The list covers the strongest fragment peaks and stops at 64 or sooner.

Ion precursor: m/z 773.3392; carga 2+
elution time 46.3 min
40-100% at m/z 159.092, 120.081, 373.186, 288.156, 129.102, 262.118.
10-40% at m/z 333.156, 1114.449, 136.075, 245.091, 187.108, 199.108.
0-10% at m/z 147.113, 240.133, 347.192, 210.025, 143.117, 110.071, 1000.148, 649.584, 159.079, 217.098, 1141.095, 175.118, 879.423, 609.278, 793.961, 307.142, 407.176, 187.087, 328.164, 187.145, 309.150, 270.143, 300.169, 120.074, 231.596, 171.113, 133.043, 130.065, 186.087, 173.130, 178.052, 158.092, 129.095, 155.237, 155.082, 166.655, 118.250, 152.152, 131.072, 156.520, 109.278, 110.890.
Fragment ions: 147.113 (y1 +K) | 347.192 (y3 +AE) | 609.278 (y5 +MM) | 1114.449 (y9) | 262.118 (b2 +FN) | 333.156 (b3 +A) | 129.102 (y1-H2O) | 245.091 (b2-NH3) | 120.081 (immonium F)
Putative peptide: FNAVDFDQMMAEK
Certainty: 0.99
Other possibilities: none close
PTMs: none
Intensity explained: 37%
Backbone bonds with an ion: 6 of 12
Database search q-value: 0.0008
From protein: 60S ribosomal protein L10 (RL10, C0H7L1)
Precursor neutral mass: 1544.664 Da

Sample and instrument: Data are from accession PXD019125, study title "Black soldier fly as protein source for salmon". The sample was prepared from Salmo salar. Recorded for this sample: material: skin mucus; time: 7 weeks of feeding. Digestion protease: trypsin. The mass spectrometer used was Q Exactive, with HCD as the fragmentation method.